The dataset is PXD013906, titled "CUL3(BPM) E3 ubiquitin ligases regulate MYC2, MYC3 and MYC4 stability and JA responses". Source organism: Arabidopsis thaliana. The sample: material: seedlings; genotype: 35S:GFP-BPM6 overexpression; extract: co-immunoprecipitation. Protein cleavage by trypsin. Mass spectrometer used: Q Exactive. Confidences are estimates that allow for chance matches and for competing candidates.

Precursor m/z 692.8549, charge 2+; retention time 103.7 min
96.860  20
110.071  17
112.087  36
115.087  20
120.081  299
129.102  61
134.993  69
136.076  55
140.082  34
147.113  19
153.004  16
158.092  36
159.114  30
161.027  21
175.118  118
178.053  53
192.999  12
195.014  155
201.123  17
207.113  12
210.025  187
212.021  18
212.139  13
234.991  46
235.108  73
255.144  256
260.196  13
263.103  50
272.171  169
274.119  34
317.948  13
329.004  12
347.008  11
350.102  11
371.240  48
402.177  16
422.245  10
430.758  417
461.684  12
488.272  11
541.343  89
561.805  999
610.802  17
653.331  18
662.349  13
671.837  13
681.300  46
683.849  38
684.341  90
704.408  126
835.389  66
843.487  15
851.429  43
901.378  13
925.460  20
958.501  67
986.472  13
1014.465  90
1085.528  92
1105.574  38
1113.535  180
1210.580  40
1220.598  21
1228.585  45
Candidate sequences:
1. FDFDRYGLVPR - 99%
Monoisotopic mass: 1383.6935 Da | Precursor mass error: +1.2 ppm | Matched intensity: 73% | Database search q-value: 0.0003
Ion assignments: Imm-R-NH3 at 112.087 | Imm-F at 120.081 | Imm-Y at 136.076 | y1-NH3 at 158.092 | y1 at 175.118 | a2 at 235.108 | y2-NH3 at 255.144 | b2 at 263.103 | y2 at 272.171 | y3 at 371.240 | y7-NH3++ at 422.245 | y7++ at 430.758 | y8++ at 488.272 | y5 at 541.343 | y9++ at 561.805 | y10-NH3++ at 610.802 | b5 at 681.300 | precursor-H2O++ at 683.849 | precursor-NH3++ at 684.341 | y6 at 704.408 | y7-NH3 at 843.487 | b7 at 901.378 | y8-NH3 at 958.501 | a8 at 986.472 | b8 at 1014.465 | y9-NH3 at 1105.574 | b9 at 1113.535 | b10 at 1210.580 | y10-NH3 at 1220.598